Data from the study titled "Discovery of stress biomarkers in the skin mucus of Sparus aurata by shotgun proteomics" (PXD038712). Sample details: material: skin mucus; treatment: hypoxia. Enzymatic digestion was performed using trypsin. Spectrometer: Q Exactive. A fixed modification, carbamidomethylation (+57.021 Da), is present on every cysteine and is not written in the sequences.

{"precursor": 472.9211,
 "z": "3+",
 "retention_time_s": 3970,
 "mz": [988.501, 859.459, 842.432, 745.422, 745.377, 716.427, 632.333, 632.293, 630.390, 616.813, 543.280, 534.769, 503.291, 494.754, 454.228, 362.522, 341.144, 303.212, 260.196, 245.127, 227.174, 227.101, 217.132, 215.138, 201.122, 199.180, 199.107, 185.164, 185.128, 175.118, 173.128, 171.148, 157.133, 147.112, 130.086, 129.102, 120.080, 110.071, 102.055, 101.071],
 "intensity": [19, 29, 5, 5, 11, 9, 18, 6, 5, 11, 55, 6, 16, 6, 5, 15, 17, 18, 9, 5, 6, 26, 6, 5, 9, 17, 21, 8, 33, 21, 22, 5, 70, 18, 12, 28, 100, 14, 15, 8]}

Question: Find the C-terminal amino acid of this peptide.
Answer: Arginine, symbol R.

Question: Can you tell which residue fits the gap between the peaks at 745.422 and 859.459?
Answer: Gap 114.037: asparagine (N), residue mass 114.043.

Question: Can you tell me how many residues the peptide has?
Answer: Residues: 12.

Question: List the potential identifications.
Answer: ALFPENLEAEKR [99%]

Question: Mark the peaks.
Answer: 175.12 y1; 303.21 y2; 503.29 y4; 632.33 y5; 745.42 y6; 859.46 y7; 988.50 y8; 494.75 y8^2; 543.28 y9^2; 362.52 y9^3; 616.81 y10^2; 185.13 b2; 842.43 y7-17; 534.77 y9-17^2; 157.13 a2; 199.11 int PE-28; 217.13 int FP-28; 227.10 int PE; 245.13 int FP; 341.14 int PEN; 454.23 int PENL; 102.06 immonium E; 120.08 immonium F